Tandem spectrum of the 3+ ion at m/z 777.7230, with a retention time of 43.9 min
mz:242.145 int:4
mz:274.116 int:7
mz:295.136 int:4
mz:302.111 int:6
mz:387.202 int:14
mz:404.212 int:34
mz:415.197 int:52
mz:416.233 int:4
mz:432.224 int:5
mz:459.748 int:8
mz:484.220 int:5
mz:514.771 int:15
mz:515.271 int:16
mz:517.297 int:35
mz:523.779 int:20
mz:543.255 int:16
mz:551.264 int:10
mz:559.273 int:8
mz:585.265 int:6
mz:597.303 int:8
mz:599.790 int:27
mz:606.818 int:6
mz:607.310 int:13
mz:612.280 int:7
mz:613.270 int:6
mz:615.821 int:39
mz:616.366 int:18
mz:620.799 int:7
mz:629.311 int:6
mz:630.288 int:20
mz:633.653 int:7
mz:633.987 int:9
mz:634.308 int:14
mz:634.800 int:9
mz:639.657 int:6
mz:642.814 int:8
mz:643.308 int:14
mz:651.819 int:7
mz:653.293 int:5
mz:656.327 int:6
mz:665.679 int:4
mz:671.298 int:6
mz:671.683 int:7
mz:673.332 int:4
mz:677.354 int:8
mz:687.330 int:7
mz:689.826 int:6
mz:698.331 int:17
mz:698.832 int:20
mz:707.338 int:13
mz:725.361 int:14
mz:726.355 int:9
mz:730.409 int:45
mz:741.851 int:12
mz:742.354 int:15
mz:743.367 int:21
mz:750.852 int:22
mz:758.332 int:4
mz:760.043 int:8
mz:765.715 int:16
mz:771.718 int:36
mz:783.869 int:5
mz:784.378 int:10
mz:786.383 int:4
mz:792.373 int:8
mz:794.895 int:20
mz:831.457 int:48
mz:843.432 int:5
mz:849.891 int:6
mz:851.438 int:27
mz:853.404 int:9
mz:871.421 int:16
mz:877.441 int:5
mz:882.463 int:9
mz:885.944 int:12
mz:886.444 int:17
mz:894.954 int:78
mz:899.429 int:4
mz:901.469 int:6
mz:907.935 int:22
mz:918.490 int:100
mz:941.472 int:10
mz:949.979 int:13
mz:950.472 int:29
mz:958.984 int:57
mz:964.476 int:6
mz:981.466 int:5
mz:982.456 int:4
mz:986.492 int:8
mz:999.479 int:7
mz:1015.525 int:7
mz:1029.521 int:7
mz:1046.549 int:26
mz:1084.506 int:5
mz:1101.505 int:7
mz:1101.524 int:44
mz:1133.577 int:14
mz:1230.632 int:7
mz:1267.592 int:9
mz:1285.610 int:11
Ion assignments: 404.212 y4 | 517.297 y5 | 616.366 y6 | 730.409 y7 | 831.457 y8 | 416.233 y8 2+ | 918.490 y9 | 459.748 y9 2+ | 1046.549 y10 | 523.779 y10 2+ | 1133.577 y11 | 1230.632 y12 | 615.821 y12 2+ | 673.332 y13 2+ | 794.895 y15 2+ | 851.438 y16 2+ | 894.954 y17 2+ | 958.984 y18 2+ | 1015.525 y19 2+ | 677.354 y19 3+ | 302.111 b3 | 415.197 b4 | 543.255 b5 | 630.288 b6 | 743.367 b7 | 986.492 b9 | 1101.524 b10 | 551.264 b10 2+ | 599.790 b11 2+ | 1285.610 b12 | 643.308 b12 2+ | 707.338 b13 2+ | 750.852 b14 2+ | 907.935 b17 2+ | 964.476 b18 2+ | 901.469 y9-NH3 | 1029.521 y10-NH3 | 514.771 y10-H2O 2+ | 515.271 y10-NH3 2+ | 606.818 y12-H2O 2+ | 607.310 y12-NH3 2+ | 786.383 y15-NH3 2+ | 885.944 y17-H2O 2+ | 886.444 y17-NH3 2+ | 949.979 y18-H2O 2+ | 950.472 y18-NH3 2+ | 612.280 b6-H2O | 725.361 b7-H2O | 1084.506 b10-NH3 | 1267.592 b12-H2O | 634.308 b12-H2O 2+ | 634.800 b12-NH3 2+ | 698.331 b13-H2O 2+ | 741.851 b14-H2O 2+ | 792.373 b15-H2O 2+ | 849.891 b16-NH3 2+ | 899.429 b17-NH3 2+ | 274.116 a3 | 387.202 a4 | 771.718 precursor-H2O 3+ | 698.832 b13-H2O 2+ isotope | 742.354 b14-H2O 2+ isotope
Interpretation: N(-nh3)GFIQSLKDDPSQSTNVLGEAK
Match probability: 0.70
Observed mass: 2330.147 Da

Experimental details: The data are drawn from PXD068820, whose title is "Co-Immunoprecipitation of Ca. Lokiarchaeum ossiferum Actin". The sample comes from Candidatus Lokiarchaeum ossiferum. Sample conditions: material: formaldehyde-crosslinked cell lysate; treatment: IgG beads (control); extract: immunoprecipitation, on-bead digest. Enzyme: trypsin. Tandem mass spectra were obtained on timsTOF HT.